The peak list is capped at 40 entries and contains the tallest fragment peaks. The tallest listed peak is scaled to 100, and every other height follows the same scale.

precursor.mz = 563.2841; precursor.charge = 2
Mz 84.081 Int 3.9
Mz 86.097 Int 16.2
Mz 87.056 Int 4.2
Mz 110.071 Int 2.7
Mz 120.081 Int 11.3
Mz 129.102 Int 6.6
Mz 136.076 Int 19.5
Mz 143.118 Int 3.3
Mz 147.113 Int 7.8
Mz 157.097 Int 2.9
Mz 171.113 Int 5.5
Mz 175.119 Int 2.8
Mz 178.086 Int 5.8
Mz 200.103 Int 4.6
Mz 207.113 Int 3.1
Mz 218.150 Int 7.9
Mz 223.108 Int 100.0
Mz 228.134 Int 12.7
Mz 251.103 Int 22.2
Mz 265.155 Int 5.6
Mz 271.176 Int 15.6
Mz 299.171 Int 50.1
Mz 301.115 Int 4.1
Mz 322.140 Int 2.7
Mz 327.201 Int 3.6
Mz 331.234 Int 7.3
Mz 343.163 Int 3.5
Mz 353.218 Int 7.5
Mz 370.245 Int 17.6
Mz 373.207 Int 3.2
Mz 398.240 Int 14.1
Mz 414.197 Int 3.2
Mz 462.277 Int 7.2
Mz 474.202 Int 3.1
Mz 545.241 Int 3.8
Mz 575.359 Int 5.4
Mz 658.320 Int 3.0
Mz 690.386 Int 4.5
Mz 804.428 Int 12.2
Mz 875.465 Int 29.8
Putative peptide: SYANDIMLAK
Chance of being right: 99%
PTMs: none; Theoretical neutral mass: 1124.5536 Da; Explained intensity: 60%; Cleavages seen: 8 of 9; Measured neutral mass: 1124.554 Da
Fragment assignments: immonium K-NH3 at 84.08 | immonium L/I at 86.10 | immonium N at 87.06 | y1-H2O at 129.10 | immonium Y at 136.08 | y1 at 147.11 | y2 at 218.15 | a2 at 223.11 | b2 at 251.10 | internal-AND at 301.12 | b3 at 322.14 | y3 at 331.23 | internal-NDI at 343.16 | internal-ANDI at 414.20 | y4 at 462.28 | internal-NDIM at 474.20 | y5 at 575.36 | y6 at 690.39 | y7 at 804.43 | y8 at 875.47

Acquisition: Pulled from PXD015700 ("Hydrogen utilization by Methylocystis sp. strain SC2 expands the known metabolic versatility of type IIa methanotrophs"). Material from Methylocystis hydrogenophila was analysed. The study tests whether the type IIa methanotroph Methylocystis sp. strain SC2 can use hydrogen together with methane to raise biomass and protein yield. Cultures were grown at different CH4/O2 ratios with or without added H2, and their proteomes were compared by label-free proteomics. The sample: strain: SC2; material: cells. Enzyme used for proteolysis: trypsin. Instrument = Q Exactive.